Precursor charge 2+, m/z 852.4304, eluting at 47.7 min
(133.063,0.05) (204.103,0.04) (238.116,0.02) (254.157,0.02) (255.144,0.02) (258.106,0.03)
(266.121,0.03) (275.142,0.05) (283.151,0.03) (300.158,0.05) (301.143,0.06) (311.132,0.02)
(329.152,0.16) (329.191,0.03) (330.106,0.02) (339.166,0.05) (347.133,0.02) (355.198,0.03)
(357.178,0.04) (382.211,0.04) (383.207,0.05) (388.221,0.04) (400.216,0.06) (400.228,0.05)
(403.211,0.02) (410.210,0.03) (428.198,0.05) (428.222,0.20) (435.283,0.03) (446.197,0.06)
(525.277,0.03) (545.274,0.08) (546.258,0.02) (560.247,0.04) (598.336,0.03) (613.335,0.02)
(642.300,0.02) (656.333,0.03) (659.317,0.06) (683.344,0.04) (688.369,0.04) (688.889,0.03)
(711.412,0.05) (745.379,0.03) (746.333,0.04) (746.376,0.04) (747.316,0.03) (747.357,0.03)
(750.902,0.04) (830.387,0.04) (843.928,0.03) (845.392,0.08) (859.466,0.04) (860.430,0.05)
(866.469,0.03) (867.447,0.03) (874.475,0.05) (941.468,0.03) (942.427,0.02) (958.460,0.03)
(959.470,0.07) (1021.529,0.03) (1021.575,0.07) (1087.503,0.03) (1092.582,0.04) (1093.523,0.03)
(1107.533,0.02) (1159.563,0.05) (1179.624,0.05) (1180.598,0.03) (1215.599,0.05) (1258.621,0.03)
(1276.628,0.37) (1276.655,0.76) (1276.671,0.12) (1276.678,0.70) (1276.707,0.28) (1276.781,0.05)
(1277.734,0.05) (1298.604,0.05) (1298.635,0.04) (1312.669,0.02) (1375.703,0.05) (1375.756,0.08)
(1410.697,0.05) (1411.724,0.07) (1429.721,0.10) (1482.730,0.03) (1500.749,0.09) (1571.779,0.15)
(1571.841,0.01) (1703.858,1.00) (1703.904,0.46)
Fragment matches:
b4-18	311.132
b4	329.152
b5-18	410.210
b5	428.222
y4	598.336
b8	683.344
y11^2	688.369
y5	711.412
prec-17^2	843.928
y6	874.475
y8	1092.582
y9	1179.624
y10	1276.671
y11	1375.756
Best candidate: AGAEVPSAFYLYFLR
Probability correct: 0.90
Formula: C83H118N18O21
Calculated monoisotopic mass: 1702.8719 Da
Intensity explained: 13%
Precursor neutral mass: 1702.846 Da
Residues whose order the peaks leave open: A1-E4, Y12-R15

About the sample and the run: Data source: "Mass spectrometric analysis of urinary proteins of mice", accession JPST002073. Species: Mus musculus. Experimental condition: material: urine. The sample was digested using trypsin. The peptides were measured on TripleTOF 5600.